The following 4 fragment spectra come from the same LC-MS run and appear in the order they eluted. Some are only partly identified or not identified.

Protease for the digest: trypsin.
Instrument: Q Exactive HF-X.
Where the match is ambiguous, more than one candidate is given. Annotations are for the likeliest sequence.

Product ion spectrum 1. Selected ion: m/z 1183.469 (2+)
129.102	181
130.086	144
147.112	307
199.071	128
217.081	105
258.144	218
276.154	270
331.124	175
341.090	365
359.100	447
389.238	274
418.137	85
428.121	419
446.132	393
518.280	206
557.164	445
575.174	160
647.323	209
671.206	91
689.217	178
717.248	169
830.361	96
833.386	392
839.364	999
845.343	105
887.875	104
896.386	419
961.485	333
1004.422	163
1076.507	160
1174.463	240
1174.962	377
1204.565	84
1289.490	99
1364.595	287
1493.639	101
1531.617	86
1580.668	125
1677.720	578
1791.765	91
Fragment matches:
147.11 → y1
276.15 → y2
389.24 → y3
518.28 → y4
647.32 → y5
833.39 → y7
961.49 → y8
1076.51 → y9
1204.57 → y10
1364.60 → y11
1493.64 → y12
1580.67 → y13
1677.72 → y14
839.36 → y14++
1791.77 → y15
896.39 → y15++
1004.42 → y17++
359.10 → b3
446.13 → b4
575.17 → b5
689.22 → b6
129.10 → y1-H2O
130.09 → y1-NH3
258.14 → y2-H2O
830.36 → y14-H2O++
887.88 → y15-NH3++
341.09 → b3-H2O
428.12 → b4-H2O
557.16 → b5-H2O
671.21 → b6-H2O
418.14 → a4
1174.46 → precursor-H2O++
1174.96 → precursor-NH3++
199.07 → internal-SE-H2O
217.08 → internal-SE
331.12 → internal-SEN
717.25 → internal-PSEC[Carbamidomethyl]QD
Shortlist: {"C[Pyro-carbamidomethyl]SQSENPSEC[Carbamidomethyl]QDKGEEELEK": "fair, 70%"}

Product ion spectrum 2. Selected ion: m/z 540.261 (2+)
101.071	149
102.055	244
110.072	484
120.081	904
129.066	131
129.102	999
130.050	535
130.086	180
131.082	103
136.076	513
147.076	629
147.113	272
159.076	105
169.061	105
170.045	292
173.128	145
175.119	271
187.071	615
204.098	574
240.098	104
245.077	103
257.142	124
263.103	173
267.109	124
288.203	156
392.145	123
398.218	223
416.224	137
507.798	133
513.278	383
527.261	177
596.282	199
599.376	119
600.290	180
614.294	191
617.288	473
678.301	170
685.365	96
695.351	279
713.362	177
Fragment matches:
147.08 → y1
204.10 → y2
398.22 → b3
527.26 → b4
614.29 → b5
713.36 → b6
129.07 → y1-H2O
130.05 → y1-NH3
187.07 → y2-NH3
596.28 → b5-H2O
695.35 → b6-H2O
685.37 → a6
267.11 → internal-HE
101.07 → immonium Q
102.06 → immonium E
110.07 → immonium H
120.08 → immonium F
136.08 → immonium Y
Shortlist: {"IFHESVYGQ": "firm, 99%"}
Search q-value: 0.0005

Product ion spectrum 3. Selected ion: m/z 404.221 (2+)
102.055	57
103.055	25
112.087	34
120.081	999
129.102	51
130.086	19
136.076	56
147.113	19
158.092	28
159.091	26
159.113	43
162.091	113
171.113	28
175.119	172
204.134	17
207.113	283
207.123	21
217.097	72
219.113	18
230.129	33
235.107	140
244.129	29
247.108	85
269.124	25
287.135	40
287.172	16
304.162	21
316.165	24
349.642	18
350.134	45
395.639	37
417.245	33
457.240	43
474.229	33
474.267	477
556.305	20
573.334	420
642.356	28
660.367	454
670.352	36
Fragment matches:
175.12 → y1
304.16 → y2
417.25 → y3
474.27 → y4
573.33 → y5
287.17 → y5++
660.37 → y6
235.11 → b2
158.09 → y1-NH3
287.14 → y2-NH3
457.24 → y4-NH3
556.31 → y5-NH3
642.36 → y6-H2O
217.10 → b2-H2O
316.17 → b3-H2O
207.11 → a2
171.11 → internal-GL
244.13 → internal-SVG
102.06 → immonium E
112.09 → immonium R-NH3
120.08 → immonium F
Shortlist: {"FSVGLER": "firm, 99%"}
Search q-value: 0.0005

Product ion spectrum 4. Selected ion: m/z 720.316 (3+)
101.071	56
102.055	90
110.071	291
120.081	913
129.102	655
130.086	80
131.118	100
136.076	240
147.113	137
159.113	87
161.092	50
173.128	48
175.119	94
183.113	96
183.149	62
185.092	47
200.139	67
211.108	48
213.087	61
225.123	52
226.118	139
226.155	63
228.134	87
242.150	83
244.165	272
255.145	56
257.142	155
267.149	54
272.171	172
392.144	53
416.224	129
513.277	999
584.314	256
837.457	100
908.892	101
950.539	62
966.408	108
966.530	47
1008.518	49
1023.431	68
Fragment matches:
175.12 → y1
272.17 → y2
416.22 → y4
513.28 → y5
257.14 → y5++
908.89 → y18++
255.15 → y2-NH3
102.06 → immonium E
Shortlist: {"TPSGSEASSN[Deamidated]PSEPTDTPGSPR": "tentative, 55%"}